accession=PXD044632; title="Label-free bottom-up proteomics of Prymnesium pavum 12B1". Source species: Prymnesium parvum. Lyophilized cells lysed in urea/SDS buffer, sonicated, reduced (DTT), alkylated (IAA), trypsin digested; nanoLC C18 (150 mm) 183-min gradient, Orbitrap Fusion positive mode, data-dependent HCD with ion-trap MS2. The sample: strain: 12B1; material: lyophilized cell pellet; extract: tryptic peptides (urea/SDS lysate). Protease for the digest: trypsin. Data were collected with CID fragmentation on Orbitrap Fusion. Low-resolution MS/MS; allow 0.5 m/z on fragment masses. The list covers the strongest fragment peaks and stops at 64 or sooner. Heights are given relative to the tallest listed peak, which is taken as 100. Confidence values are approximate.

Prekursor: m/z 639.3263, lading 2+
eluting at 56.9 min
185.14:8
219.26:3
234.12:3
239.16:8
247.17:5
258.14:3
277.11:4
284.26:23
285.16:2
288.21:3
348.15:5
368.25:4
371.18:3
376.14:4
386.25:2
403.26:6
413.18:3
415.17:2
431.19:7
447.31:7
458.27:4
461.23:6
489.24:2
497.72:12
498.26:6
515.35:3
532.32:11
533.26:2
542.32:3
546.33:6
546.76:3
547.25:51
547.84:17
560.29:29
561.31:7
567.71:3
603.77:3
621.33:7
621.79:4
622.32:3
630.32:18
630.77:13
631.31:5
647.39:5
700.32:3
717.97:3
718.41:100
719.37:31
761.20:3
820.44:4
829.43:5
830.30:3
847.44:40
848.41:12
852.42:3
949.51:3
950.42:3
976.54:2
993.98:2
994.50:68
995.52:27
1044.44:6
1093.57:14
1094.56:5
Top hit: ALVFEPYSHSK - 0.99
Modified residues: none; Error: -5.6 ppm; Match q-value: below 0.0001; Precursor neutral mass: 1276.638 Da
Peak annotations: 185.14 [b2], 234.12 [y2], 284.26 [b3], 371.18 [y3], 403.26 [a4], 413.18 [b4-H2O], 458.27 [y4], 497.72 [y8^2], 532.32 [a5], 542.32 [b5-H2O], 547.25 [y9^2], 560.29 [b5], 561.31 [b5 13C], 621.33 [y5], 630.32 [prec-H2O^2], 700.32 [y6-H2O], 718.41 [y6], 719.37 [y6 13C], 820.44 [b7], 829.43 [y7-H2O], 847.44 [y7], 848.41 [y7 13C], 976.54 [y8-H2O], 994.50 [y8], 995.52 [y8 13C], 1093.57 [y9], 1094.56 [y9 13C]